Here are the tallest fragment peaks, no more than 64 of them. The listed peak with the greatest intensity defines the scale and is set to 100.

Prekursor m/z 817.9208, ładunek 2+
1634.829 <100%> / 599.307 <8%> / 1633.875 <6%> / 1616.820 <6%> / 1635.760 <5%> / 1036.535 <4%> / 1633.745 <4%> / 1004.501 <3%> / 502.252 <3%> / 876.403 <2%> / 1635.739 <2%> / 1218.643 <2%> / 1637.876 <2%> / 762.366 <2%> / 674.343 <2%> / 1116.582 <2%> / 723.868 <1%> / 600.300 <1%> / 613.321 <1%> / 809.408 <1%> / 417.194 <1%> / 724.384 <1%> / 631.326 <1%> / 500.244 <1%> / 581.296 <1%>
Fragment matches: precursor 1634.829, y5 599.307, b9 1036.535, y8 1004.501, y4 502.252, y7 876.403, y10 1218.643, y6 762.366, y11++ 674.343, y12++ 723.868, b6-H2O 613.321, precursor-NH3++ 809.408, b4 417.194, b6 631.326, b5-H2O 500.244, y5-H2O 581.296
Best hit: TSVETIKNYPPEEK [near certain]
Modifications: none
Calculated monoisotopic mass: 1633.8199 Da
Error: +4.4 ppm
Intensity explained: 82%
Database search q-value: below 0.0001
Precursor neutral mass: 1633.827 Da
Residues the ladder does not order: T1-S2, T5-I6, P11-K14

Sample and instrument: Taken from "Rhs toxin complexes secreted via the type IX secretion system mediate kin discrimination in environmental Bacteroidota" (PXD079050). Sample species: Chryseobacterium nematophagum. Protein cleavage by trypsin. Instrument used: timsTOF HT.